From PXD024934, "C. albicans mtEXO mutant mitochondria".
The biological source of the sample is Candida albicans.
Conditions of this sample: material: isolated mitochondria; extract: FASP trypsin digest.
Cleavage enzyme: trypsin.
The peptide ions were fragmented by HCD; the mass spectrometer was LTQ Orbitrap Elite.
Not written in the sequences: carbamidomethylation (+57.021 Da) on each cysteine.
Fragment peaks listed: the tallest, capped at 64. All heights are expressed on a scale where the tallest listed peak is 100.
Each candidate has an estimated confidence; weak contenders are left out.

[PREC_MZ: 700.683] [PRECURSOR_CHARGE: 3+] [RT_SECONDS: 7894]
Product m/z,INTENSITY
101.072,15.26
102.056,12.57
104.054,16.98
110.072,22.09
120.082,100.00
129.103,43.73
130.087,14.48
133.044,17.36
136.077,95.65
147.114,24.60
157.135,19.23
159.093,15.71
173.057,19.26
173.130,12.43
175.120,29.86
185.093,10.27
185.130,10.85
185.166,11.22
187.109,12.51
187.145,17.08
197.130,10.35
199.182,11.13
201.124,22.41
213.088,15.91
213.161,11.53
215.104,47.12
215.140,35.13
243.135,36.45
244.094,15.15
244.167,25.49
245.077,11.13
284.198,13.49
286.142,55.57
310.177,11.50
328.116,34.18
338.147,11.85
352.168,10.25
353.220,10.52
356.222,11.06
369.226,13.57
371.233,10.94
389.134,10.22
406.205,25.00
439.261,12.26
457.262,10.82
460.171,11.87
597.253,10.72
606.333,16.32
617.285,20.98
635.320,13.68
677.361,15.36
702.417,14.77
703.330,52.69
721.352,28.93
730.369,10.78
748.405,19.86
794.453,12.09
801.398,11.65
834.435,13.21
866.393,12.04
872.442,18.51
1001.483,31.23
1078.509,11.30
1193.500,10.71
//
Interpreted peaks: 147.11 is y1+ | 244.17 is y2+ | 703.33 is y6+ | 352.17 is y6++ | 866.39 is y7+ | 1193.50 is y10+ | 597.25 is y10++ | 794.45 is b6+ | 129.10 is y1-H2O+ | 130.09 is y1-NH3+ | 328.12 is PDD internal | 353.22 is KLE-H2O internal | 356.22 is LEL internal | 371.23 is KLE internal | 389.13 is PMC internal | 460.17 is PMCA internal | 102.06 is imm. E | 104.05 is imm. M | 120.08 is imm. F | 133.04 is imm. C(cam) | 136.08 is imm. Y
Proposed peptides:
1. FKLELYLPDDYPMCAPK, probability 90%
Elemental formula: C98H146N20O27S2
Intensity explained: 41%
Bond coverage: 6 of 16
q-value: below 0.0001
Source protein: E2 ubiquitin-conjugating enzyme (UBC13, Q5A513)
Location: 52-68
Measured neutral mass: 2099.027 Da
Stretches of unproven order: F1-Y6, P8-D10, P12-A15